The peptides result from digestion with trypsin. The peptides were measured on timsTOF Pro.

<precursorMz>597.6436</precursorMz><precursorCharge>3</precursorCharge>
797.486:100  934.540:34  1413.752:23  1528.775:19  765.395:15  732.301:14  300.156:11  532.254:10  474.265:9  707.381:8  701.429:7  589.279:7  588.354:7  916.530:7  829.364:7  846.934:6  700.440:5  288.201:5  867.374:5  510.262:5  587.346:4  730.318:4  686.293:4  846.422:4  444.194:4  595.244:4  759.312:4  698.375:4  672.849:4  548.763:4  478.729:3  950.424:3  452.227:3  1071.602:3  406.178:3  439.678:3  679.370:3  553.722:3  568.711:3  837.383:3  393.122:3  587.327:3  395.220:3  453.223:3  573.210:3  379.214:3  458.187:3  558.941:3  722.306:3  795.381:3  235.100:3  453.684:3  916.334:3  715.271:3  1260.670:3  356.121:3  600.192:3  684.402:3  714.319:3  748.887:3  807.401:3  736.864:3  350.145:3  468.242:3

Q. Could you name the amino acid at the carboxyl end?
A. The residue is arginine (R).

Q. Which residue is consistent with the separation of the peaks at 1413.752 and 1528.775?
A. gap=115.023; residue=aspartate (D); residue mass=115.027

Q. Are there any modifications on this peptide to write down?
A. Modifications to report: none.

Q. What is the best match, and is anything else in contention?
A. VYDGPSTHHPLLGEIR, probability 99%

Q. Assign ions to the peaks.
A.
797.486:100 [y7]  934.540:34 [y8]  1413.752:23 [y13]  1528.775:19 [y14]  765.395:15 [none]  732.301:14 [none]  300.156:11 [internal LGE]  532.254:10 [none]  474.265:9 [y4]  707.381:8 [y13²⁺]  701.429:7 [none]  589.279:7 [none]  588.354:7 [none]  916.530:7 [y8-H2O]  829.364:7 [none]  846.934:6 [none]  700.440:5 [y6]  288.201:5 [y2]  867.374:5 [none]  510.262:5 [y14³⁺]  587.346:4 [y5]  730.318:4 [none]  686.293:4 [none]  846.422:4 [y15²⁺]  444.194:4 [none]  595.244:4 [none]  759.312:4 [none]  698.375:4 [y13-H2O²⁺]  672.849:4 [none]  548.763:4 [none]  478.729:3 [none]  950.424:3 [none]  452.227:3 [none]  1071.602:3 [y9]  406.178:3 [none]  439.678:3 [none]  679.370:3 [none]  553.722:3 [none]  568.711:3 [none]  837.383:3 [none]  393.122:3 [none]  587.327:3 [none]  395.220:3 [none]  453.223:3 [none]  573.210:3 [none]  379.214:3 [none]  458.187:3 [none]  558.941:3 [none]  722.306:3 [none]  795.381:3 [none]  235.100:3 [none]  453.684:3 [none]  916.334:3 [none]  715.271:3 [none]  1260.670:3 [none]  356.121:3 [none]  600.192:3 [none]  684.402:3 [none]  714.319:3 [none]  748.887:3 [none]  807.401:3 [none]  736.864:3 [none]  350.145:3 [none]  468.242:3 [none]